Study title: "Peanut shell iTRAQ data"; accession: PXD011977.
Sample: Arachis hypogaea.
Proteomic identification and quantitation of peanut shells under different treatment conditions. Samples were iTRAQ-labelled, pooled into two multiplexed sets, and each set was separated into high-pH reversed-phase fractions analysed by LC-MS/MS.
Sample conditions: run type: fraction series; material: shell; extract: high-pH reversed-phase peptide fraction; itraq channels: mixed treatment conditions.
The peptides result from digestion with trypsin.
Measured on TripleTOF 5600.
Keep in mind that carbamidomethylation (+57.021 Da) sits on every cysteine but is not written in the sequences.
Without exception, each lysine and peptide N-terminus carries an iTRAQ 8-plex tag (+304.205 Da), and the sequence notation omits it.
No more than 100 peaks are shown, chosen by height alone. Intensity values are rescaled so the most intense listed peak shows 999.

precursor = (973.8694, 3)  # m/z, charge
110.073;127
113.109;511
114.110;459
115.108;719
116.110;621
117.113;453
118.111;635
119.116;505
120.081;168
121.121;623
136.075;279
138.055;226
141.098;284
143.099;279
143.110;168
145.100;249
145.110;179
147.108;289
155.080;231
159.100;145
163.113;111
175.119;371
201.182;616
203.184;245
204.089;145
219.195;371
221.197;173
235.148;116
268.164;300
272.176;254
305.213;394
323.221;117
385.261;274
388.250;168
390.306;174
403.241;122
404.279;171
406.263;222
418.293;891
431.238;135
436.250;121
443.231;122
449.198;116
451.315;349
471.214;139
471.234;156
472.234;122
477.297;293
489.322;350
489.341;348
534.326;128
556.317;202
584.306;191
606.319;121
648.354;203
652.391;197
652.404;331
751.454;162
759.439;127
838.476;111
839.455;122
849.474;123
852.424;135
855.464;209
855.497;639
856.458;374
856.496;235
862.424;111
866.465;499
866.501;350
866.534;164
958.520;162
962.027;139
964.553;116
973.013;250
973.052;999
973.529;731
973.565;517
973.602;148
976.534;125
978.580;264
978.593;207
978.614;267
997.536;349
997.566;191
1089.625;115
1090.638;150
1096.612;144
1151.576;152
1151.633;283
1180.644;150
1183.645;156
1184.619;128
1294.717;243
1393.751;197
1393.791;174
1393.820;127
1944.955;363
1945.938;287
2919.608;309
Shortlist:
1) IAYVDMPGIYVVNSDGSNLRK, firm, 99%
Modifications: only the fixed ones | Chemical formula: C116[13C]14H211N33[15N]2O38S | Monoisotopic mass: 2918.5785 Da | Precursor mass error: +2.7 ppm | Share of listed intensity explained: 36% | Cleavages seen: 12 of 20 | Precursor neutral mass: 2918.586 Da
Assigned peaks:
m/z 418.293: b(1)
m/z 115.108: tag reporter
m/z 118.111: tag reporter
m/z 121.121: tag reporter
m/z 116.110: tag reporter
m/z 113.109: tag reporter
m/z 119.116: tag reporter
m/z 114.110: tag reporter
m/z 117.113: tag reporter
m/z 305.213: intact tag
m/z 866.501: b(5)
m/z 997.536: b(6)
m/z 451.315: y(1)
m/z 489.341: b(2)
m/z 268.164: internal PGI
m/z 136.075: immonium Y
m/z 1294.717: y(9)
m/z 978.593: y(6)
m/z 652.391: b(3)
m/z 1393.751: y(10)
m/z 390.306: a(1)
m/z 751.454: b(4)
m/z 1151.576: b(8)
m/z 1180.644: y(8)
m/z 962.027: y(15)^2+
m/z 449.198: internal AYVD
Likely co-fragmented peptide: TAGNLSQLPPFELPR (2+, m/z 972.55): y(1) 175.119, b(2) 477.297, b(4) 648.354, y(7) 855.464, b(7) 976.534, y(9) 1096.612, y(10) 1183.645